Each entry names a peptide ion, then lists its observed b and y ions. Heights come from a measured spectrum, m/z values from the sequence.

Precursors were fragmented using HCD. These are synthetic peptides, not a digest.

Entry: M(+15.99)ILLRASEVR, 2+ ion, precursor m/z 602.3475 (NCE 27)
m/z 175.119 (I 176) <y1>; m/z 261.127 (I 38) <b2>
m/z 274.187 (I 999) <y2>; m/z 374.211 (I 40) <b3>
m/z 472.288 (I 8) <y8++>; m/z 487.295 (I 8) <b4>
m/z 490.262 (I 15) <y4>; m/z 515.292 (I 12) <b9++>
m/z 561.299 (I 41) <y5>; m/z 643.396 (I 17) <b5>
m/z 930.508 (I 517) <b8>; m/z 1029.576 (I 77) <b9>

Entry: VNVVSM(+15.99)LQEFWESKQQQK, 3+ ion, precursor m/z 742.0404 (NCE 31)
m/z 147.113 (I 162) <y1>; m/z 214.119 (I 999) <b2>
m/z 275.171 (I 51) <y2>; m/z 313.187 (I 317) <b3>
m/z 403.230 (I 37) <y3>; m/z 531.289 (I 72) <y4>
m/z 604.807 (I 17) <y9++>; m/z 659.383 (I 36) <y5>
m/z 733.357 (I 84) <y11++>; m/z 746.416 (I 117) <y6>
m/z 789.899 (I 22) <y12++>; m/z 875.458 (I 309) <y7>
m/z 906.933 (I 69) <y14++>; m/z 956.467 (I 28) <y15++>
m/z 1061.537 (I 102) <y8>; m/z 1208.606 (I 79) <y9>
m/z 1337.648 (I 45) <y10>

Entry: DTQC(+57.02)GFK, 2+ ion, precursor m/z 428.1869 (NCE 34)
m/z 147.113 (I 999) <y1>; m/z 217.082 (I 138) <b2>
m/z 294.181 (I 330) <y2>; m/z 351.203 (I 502) <y3>
m/z 511.233 (I 877) <y4>; m/z 639.292 (I 379) <y5>